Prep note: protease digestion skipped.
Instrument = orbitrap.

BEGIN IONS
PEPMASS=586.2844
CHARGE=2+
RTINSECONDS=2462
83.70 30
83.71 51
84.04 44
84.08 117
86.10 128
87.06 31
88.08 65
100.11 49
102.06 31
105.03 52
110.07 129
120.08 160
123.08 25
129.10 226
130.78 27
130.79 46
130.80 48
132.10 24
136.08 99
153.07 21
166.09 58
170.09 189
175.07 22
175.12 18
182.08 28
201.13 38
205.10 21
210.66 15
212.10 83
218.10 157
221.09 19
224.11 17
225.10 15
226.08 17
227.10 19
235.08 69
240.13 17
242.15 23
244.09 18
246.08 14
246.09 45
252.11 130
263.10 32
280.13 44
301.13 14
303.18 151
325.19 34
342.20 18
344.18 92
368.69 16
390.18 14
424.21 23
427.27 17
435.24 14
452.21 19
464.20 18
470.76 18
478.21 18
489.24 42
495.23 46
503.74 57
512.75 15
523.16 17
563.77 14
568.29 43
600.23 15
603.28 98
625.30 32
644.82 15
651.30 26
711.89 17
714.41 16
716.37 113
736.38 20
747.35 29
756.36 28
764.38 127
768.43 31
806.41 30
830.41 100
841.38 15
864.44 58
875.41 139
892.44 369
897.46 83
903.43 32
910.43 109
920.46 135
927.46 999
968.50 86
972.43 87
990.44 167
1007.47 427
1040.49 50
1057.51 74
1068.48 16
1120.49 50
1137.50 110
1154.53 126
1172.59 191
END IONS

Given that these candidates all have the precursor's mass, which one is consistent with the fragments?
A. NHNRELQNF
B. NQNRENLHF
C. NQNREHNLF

Answer: A

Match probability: 0.99
Matched peaks:
* 84.04 = immonium E-H2O
* 86.10 = immonium L/I
* 87.06 = a1
* 102.06 = immonium E
* 110.07 = immonium H
* 120.08 = immonium F
* 166.09 = y1
* 224.11 = a2
* 235.08 = b2-NH3
* 252.11 = b2
* 263.10 = y2-NH3
* 280.13 = y2
* 390.18 = y3-H2O
* 495.23 = b8-NH3²⁺
* 503.74 = b8²⁺
* 651.30 = b5
* 736.38 = a6
* 747.35 = b6-NH3
* 764.38 = b6
* 806.41 = y6
* 864.44 = a7
* 875.41 = b7-NH3
* 892.44 = b7
* 903.43 = y7-NH3
* 920.46 = y7
* 1040.49 = y8-NH3
* 1057.51 = y8
Probable second peptide in the scan: NMPNLNADQR, charge 2, m/z 586.78; its peaks: y1 175.12, b2 246.09, y2 303.18, y4 489.24, y5 603.28, y6 716.37, y7 830.41, y8 927.46